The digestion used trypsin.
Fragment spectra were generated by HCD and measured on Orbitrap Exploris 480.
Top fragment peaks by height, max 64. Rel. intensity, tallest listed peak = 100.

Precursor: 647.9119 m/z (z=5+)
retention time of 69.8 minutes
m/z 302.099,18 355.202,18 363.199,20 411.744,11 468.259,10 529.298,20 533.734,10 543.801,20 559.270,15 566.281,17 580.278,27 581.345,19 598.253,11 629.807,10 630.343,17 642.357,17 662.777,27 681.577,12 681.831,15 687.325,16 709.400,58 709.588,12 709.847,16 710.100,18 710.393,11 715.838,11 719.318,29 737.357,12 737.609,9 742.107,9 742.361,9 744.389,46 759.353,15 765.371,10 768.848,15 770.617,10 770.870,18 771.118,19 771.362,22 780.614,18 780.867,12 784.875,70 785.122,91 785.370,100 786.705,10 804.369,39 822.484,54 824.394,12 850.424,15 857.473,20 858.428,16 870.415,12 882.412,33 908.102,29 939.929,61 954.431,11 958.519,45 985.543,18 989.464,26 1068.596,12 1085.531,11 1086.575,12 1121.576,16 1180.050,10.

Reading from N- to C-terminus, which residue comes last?
That is arginine (R).

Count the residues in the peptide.
31 residues long.

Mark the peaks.
363.199 → y3
533.734 → y9++
598.253 → y10++
662.777 → y11++
719.318 → y12++
768.848 → y13++
804.369 → y14++
882.412 → y16++
939.929 → y17++
989.464 → y18++
786.705 → y22+++
824.394 → y23+++
908.102 → y26+++
629.807 → b13++
765.371 → b16++
850.424 → b18++
1085.531 → b22++
302.099 → internal-GDE

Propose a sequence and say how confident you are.
- VGDELGGHIVSGHVDGVAVIEEMRDEGDSTR (confidence 99%)